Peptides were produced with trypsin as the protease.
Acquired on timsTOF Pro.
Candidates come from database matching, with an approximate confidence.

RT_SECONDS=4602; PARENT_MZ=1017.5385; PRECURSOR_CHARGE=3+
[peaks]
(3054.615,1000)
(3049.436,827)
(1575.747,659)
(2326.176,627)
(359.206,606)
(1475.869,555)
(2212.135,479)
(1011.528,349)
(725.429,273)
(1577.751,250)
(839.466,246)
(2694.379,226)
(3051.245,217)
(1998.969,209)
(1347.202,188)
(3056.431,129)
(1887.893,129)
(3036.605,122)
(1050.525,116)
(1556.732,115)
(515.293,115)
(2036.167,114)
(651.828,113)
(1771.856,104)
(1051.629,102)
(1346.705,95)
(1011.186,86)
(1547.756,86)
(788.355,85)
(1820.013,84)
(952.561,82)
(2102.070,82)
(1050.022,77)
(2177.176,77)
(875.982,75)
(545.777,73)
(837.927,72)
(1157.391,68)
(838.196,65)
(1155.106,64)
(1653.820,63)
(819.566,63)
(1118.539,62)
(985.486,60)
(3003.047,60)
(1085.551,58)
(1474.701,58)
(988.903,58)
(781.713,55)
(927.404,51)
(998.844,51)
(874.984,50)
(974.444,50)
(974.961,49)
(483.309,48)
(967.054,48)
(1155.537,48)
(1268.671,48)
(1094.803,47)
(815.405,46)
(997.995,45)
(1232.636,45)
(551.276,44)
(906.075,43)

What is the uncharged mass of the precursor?
Subtract 1.00728 from the m/z and multiply the result by 3: 3049.594 Da.

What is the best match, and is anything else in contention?
VVRQEDM[+15.9949]PFLADGTPVDIVLNPLGVPSR
Posterior probability: 0.99

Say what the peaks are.
359.206 y3; 483.309 b4; 515.293 y5; 651.828 b11^2+; 725.429 y7; 839.466 y8; 874.984 y17^2+; 952.561 y9; 967.054 y19^2+; 1011.528 precursor-H2O^3+; 1050.022 b19^2+; 1050.525 b19^2+ isotope; 1051.629 y10; 1118.539 b9; 1268.671 b23^2+; 1346.705 b25^2+; 1347.202 b25^2+ isotope; 1474.701 b13; 1475.869 y14; 1547.756 a14; 1575.747 b14; 1771.856 b16; 1820.013 y18; 2177.176 y21; 2212.135 b20; 2326.176 b21

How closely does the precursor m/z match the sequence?
The computed m/z is 1017.5375; the error is therefore +1.0 ppm.

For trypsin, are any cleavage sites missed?
Yes, 1: after R3.

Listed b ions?
b4, b9, b11, b13, b14, b16, b19, b20, b21, b23 and b25.